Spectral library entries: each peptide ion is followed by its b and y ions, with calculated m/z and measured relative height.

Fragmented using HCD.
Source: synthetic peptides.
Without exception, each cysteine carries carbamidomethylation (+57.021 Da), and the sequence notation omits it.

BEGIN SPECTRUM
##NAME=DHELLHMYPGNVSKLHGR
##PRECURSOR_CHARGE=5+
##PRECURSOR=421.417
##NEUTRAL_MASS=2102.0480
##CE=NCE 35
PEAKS
127.050,30 "b2^2"
175.119,769 "y1"
185.103,100 "y3^2"
232.140,300 "y2"
241.645,50 "y4^2"
253.093,250 "b2"
305.693,130 "y5^2"
349.209,659 "y6^2"
355.537,40 "y10^3"
369.199,709 "y3"
373.185,999 "b6^2"
382.136,140 "b3"
398.743,220 "y7^2"
438.705,609 "b7^2"
455.764,110 "y8^2"
482.283,679 "y4"
484.275,70 "y9^2"
495.220,150 "b4"
520.237,320 "b8^2"
532.802,70 "y10^2"
597.274,60 "b10^2"
608.304,220 "b5"
697.410,230 "y6"
745.363,190 "b6"
876.403,90 "b7"
1039.467,30 "b8"
END SPECTRUM

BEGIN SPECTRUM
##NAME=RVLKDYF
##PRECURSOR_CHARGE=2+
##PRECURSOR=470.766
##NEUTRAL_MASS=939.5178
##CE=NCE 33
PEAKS
166.086,360 "y1"
256.177,60 "b2"
306.695,320 "b5^2"
329.150,160 "y2"
369.261,210 "b3"
388.227,360 "b6^2"
497.356,330 "b4"
572.271,30 "y4"
612.383,999 "b5"
685.356,10 "y5"
775.446,110 "b6"
END SPECTRUM

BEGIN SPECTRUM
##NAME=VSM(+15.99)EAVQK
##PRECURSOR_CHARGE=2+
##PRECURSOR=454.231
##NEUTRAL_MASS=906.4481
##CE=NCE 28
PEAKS
147.113,180 "y1"
187.108,270 "b2"
275.171,130 "y2"
334.143,20 "b3"
361.181,220 "y6^2"
374.240,110 "y3"
404.697,609 "y7^2"
445.277,130 "y4"
463.186,20 "b4"
534.223,110 "b5"
574.320,410 "y5"
633.291,30 "b6"
721.355,559 "y6"
761.350,20 "b7"
808.387,999 "y7"
END SPECTRUM

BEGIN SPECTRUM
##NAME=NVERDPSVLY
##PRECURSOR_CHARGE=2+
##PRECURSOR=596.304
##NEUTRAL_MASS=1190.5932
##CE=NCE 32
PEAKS
182.081,430 "y1"
214.119,50 "b2"
295.165,260 "y2"
356.175,10 "b6^2"
399.691,30 "b7^2"
449.225,20 "b8^2"
499.262,20 "b4"
578.318,30 "y5"
614.289,140 "b5"
711.342,10 "b6"
798.374,370 "b7"
849.446,10 "y7"
897.442,999 "b8"
978.489,150 "y8"
1010.527,190 "b9"
END SPECTRUM

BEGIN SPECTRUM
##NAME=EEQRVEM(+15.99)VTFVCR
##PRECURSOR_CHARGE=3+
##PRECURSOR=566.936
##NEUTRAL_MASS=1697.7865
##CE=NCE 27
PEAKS
175.119,50 "y1"
217.613,10 "y3^2"
259.092,40 "b2"
291.147,70 "y4^2"
335.150,120 "y2"
341.671,70 "y5^2"
386.185,30 "b6^2"
434.218,410 "y3"
459.703,150 "b7^2"
464.723,30 "y7^2"
509.237,30 "b8^2"
543.252,30 "b4"
559.761,100 "b9^2"
581.286,999 "y4"
642.321,40 "b5"
656.829,70 "y10^2"
682.334,999 "y5"
720.858,280 "y11^2"
771.363,90 "b6"
781.403,280 "y6"
785.379,50 "y12^2"
918.399,110 "b7"
928.438,60 "y7"
1017.467,50 "b8"
1057.480,20 "y8"
1118.515,30 "b9"
END SPECTRUM

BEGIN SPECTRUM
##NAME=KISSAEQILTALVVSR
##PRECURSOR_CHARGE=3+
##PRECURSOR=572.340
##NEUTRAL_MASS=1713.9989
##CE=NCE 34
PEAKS
175.119,110 "y1"
242.186,30 "b2"
262.151,100 "y2"
287.190,20 "y5^2"
308.669,40 "b6^2"
329.218,30 "b3"
361.219,290 "y3"
372.698,90 "b7^2"
416.250,20 "b4"
429.240,50 "b8^2"
460.288,519 "y4"
487.287,90 "b5"
536.306,50 "b10^2"
571.824,20 "b11^2"
573.372,509 "y5"
616.330,190 "b6"
644.409,450 "y6"
744.389,649 "b7"
745.457,999 "y7"
857.473,480 "b8"
858.541,400 "y8"
970.557,70 "b9"
971.625,70 "y9"
1071.604,20 "b10"
1142.642,50 "b11"
1255.726,10 "b12"
END SPECTRUM

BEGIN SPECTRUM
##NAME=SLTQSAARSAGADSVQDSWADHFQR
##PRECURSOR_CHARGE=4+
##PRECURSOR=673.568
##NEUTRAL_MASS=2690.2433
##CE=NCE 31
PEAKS
175.119,150 "y1"
201.123,559 "b2"
294.156,140 "y4^2"
302.171,140 "b3"
303.178,180 "y2"
351.670,60 "y5^2"
387.188,110 "y6^2"
450.246,210 "y3"
480.228,120 "y7^2"
517.262,30 "b5"
523.744,370 "y8^2"
581.257,170 "y9^2"
587.305,430 "y4"
588.299,210 "b6"
645.286,270 "y10^2"
678.312,50 "y18^3"
694.821,80 "y11^2"
701.991,70 "y19^3"
702.332,480 "y5"
725.670,130 "y20^3"
738.337,190 "y12^2"
754.681,749 "y21^3"
773.369,599 "y6"
795.850,140 "y13^2"
797.367,370 "y22^3"
823.392,30 "b17^2"
831.050,709 "y23^3"
831.369,999 "y14^2"
859.880,240 "y15^2"
895.398,70 "y16^2"
938.914,80 "y17^2"
959.448,260 "y7"
1046.480,290 "y8"
1052.483,30 "y19^2"
1131.518,60 "y21^2"
1161.507,340 "y9"
1289.566,230 "y10"
END SPECTRUM

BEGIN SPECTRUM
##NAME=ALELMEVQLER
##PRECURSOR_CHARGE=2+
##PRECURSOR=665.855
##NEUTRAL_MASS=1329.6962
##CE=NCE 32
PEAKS
175.119,170 "y1"
185.128,719 "b2"
304.162,100 "y2"
314.171,569 "b3"
417.246,130 "y3"
427.255,120 "b4"
452.731,20 "y7^2"
545.304,300 "y4"
558.296,30 "b5"
644.373,440 "y5"
687.338,30 "b6"
773.415,709 "y6"
904.456,999 "y7"
1017.540,559 "y8"
1146.582,430 "y9"
END SPECTRUM

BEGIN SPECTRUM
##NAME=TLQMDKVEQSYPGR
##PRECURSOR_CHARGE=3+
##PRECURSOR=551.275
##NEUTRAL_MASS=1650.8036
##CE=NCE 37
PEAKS
165.100,50 "y3^2"
175.119,210 "y1"
215.139,240 "b2"
232.140,60 "y2"
329.193,879 "y3"
343.198,120 "b3"
474.238,160 "b4"
492.257,270 "y4"
532.280,140 "y9^2"
579.289,599 "y5"
580.784,10 "b10^2"
589.265,30 "b5"
589.794,90 "y10^2"
655.314,90 "y11^2"
707.347,509 "y6"
710.842,420 "b12^2"
719.343,60 "y12^2"
816.428,10 "b7"
836.390,999 "y7"
935.458,599 "y8"
1063.553,160 "y9"
1178.580,190 "y10"
1309.620,30 "y11"
END SPECTRUM

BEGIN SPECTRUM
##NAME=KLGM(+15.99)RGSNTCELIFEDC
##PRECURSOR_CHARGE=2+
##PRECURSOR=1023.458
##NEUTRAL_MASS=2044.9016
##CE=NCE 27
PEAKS
179.048,260 "y1"
294.075,470 "y2"
423.118,120 "y3"
570.186,559 "y4"
625.784,190 "b11^2"
682.326,639 "b12^2"
683.271,210 "y5"
738.869,909 "b13^2"
796.355,60 "y6"
812.403,519 "b14^2"
876.924,539 "b15^2"
934.438,999 "b16^2"
1250.562,140 "b11"
1363.646,210 "b12"
1476.730,490 "b13"
1623.798,90 "b14"
END SPECTRUM

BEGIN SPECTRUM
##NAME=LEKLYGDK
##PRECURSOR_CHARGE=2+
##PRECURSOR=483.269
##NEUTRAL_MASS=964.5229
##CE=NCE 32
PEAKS
147.113,190 "y1"
243.134,240 "b2"
262.140,80 "y2"
319.161,290 "y3"
362.205,210 "y6^2"
371.229,70 "b3"
426.727,90 "y7^2"
482.225,649 "y4"
484.313,150 "b4"
595.309,699 "y5"
647.376,30 "b5"
723.404,999 "y6"
819.425,40 "b7"
852.446,549 "y7"
END SPECTRUM